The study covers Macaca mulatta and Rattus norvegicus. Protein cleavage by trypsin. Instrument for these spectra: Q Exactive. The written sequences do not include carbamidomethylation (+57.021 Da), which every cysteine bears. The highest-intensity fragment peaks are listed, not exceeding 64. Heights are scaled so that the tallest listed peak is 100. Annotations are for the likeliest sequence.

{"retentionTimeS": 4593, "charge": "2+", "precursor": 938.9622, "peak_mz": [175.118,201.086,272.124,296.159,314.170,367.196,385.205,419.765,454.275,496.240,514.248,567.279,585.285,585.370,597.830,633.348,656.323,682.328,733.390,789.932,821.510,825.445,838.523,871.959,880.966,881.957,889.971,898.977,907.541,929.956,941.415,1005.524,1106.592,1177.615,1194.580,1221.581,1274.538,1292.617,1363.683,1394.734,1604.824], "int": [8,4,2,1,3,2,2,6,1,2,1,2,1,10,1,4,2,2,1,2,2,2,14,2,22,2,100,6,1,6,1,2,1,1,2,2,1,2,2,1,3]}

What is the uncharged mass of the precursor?
That works out to 1875.910 Da: (m/z − 1.00728) × 2.

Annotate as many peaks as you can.
175.118 = y1, 585.370 = y5, 838.523 = y7, 1005.524 = y8, 201.086 = b2, 314.170 = b3, 385.205 = b4, 514.248 = b5, 585.285 = b6, 656.323 = b7, 907.541 = y8-H3PO4, 454.275 = y8-H3PO4++, 597.830 = y11-H3PO4++, 633.348 = y12-H3PO4++, 1394.734 = y13-H3PO4, 733.390 = y14-H3PO4++, 789.932 = y15-H3PO4++, 825.445 = y16-H3PO4++, 296.159 = b3-H2O, 367.196 = b4-H2O, 496.240 = b5-H2O, 567.279 = b6-H2O, 941.415 = b10-H3PO4, 1194.580 = b12-H3PO4, 1274.538 = b12-H2O, 1604.824 = b16-H3PO4, 889.971 = p-H3PO4++, 929.956 = p-H2O++, 272.124 = AEA internal

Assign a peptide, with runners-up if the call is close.
EALAEAASES(+79.97)PRPTLVR
Certainty: 99%
Other possibilities: n/a

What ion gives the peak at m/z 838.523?
mz=838.523; ion=y7; description=the last 7 residues (PRPTLVR), charge 1+

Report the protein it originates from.
Na(+)/H(+) exchange regulatory cofactor NHE-RF1 (NHERF1, F6TPX1, Macaca mulatta), residues 300 to 316; number of other genes with the same peptide: 1.

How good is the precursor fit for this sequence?
Taking 938.9619 as the calculated m/z, the error equals +0.4 ppm.